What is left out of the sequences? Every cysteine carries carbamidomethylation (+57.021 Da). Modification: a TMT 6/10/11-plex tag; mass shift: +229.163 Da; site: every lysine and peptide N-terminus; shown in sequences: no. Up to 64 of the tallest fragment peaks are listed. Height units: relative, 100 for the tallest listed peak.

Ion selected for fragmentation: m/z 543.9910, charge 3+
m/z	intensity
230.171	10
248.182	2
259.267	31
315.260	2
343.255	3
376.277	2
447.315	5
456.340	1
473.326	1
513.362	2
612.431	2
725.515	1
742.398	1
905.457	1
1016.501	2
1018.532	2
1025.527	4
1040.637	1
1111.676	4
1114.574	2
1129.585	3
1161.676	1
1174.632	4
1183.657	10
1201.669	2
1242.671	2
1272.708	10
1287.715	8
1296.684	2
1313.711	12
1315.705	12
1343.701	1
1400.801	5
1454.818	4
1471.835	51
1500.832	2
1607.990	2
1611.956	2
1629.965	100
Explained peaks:
376.277 y1+
447.315 y2+
742.398 y5+
905.457 y6+
1174.632 y9+
1287.715 y10+
343.255 b1+
456.340 b2+
513.362 b3+
612.431 b4+
725.515 b5+
1183.657 b9+
315.260 a1+
1629.965 precursor+
230.171 whole tag
Rank 1: LLGVIYASDAK plus a sodium ion in place of a proton (+21.982 Da), site not determined
Confidence in the match: low
Not ruled out: none in contention
Observed mass: 1628.951 Da

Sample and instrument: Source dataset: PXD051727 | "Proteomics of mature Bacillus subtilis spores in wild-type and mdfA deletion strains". Sample: Bacillus subtilis PY79. Spores lysed in 8 M urea, reduced with TCEP, alkylated with chloroacetamide, digested with LysC and trypsin, C18 desalted, TMT10plex labelled, high-pH reversed-phase fractionated into 8 fractions; nano-UPLC C18 with Orbitrap Fusion Lumos HCD data-dependent acquisition. Recorded for this sample: strain: PY79; material: mature spores; extract: high pH reversed-phase peptide fraction; fraction: 7. Proteins were proteolysed with trypsin.